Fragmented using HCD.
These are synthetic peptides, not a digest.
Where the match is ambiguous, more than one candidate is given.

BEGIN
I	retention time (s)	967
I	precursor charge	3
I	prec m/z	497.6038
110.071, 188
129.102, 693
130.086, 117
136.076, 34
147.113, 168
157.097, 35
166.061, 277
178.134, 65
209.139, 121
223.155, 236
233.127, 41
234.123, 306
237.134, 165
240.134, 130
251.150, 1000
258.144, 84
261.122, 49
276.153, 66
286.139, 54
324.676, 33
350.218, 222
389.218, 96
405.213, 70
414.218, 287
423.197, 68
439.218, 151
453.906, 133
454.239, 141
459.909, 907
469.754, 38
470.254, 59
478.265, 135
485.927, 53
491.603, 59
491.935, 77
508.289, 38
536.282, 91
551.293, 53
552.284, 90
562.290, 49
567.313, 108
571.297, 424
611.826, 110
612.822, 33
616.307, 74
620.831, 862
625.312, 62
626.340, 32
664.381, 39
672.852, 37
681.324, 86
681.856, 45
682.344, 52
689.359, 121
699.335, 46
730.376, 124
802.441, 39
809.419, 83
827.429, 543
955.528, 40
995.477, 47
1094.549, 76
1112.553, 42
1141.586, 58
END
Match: LHVGEKPYKYEK [confident, 99%]
Chemical formula: C70H107N17O19
Calculated monoisotopic mass: 1489.7929 Da
Error: -2.2 ppm
Share of listed intensity explained: 83%
Bond coverage: 10 of 11
Order not shown by the fragments: G4-E5
Ions assigned:
110.07  imm. H
129.10  y1-H2O
130.09  y1-NH3
136.08  imm. Y
147.11  y1
157.10  internal-VG
209.14  internal-HV-CO
223.16  a2
233.13  internal-PY-CO
237.13  internal-HV
251.15  b2
258.14  y2-H2O
261.12  internal-PY
276.15  y2
286.14  internal-VGE
350.22  b3
389.22  internal-KPY
405.21  y6-H2O++
414.22  y6++
423.20  internal-HVGE
439.22  y3
454.24  b8-NH3++
459.91  y11+++
469.75  y7-NH3++
478.27  y7++
491.60  parent-H2O+++
491.94  parent-H2O+++ isotope
508.29  a5
536.28  b5
552.28  internal-PYKY
562.29  y9-H2O++
567.31  y4
571.30  y9++
611.83  y10-H2O++
620.83  y10++
664.38  b6
672.85  b11++
681.32  internal-PYKYE
689.36  y11++
730.38  y5
809.42  y6-H2O
827.43  y6
955.53  y7
1141.59  y9